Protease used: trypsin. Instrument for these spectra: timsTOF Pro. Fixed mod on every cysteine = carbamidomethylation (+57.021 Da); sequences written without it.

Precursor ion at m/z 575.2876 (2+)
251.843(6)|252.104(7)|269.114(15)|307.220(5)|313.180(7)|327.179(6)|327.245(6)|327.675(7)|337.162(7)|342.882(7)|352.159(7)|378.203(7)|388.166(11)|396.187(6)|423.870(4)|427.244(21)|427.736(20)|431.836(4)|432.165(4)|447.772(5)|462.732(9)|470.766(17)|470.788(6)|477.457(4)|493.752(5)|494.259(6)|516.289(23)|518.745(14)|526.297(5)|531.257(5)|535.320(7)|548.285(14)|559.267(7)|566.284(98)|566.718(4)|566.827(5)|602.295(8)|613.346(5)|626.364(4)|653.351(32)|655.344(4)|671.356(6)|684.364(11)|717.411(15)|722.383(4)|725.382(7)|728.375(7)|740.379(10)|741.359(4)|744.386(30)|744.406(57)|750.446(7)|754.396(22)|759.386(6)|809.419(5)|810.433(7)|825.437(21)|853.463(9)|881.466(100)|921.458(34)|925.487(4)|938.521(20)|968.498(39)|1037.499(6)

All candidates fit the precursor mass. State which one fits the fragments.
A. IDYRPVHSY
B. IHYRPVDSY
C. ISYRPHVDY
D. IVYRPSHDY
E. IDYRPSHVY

A: IDYRPVHSY. b and y ions matched: 8 for A, 4 for B, 5 for C, 4 for D and 5 for E.

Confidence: 0.99
Peaks accounted for:
269.11,y2
602.30,y5
921.46,y7
518.75,y8^2
548.29,b4
744.41,b6
881.47,b7
968.50,b8
388.17,y3-18
740.38,y6-18
531.26,b4-17
566.28,parent-18^2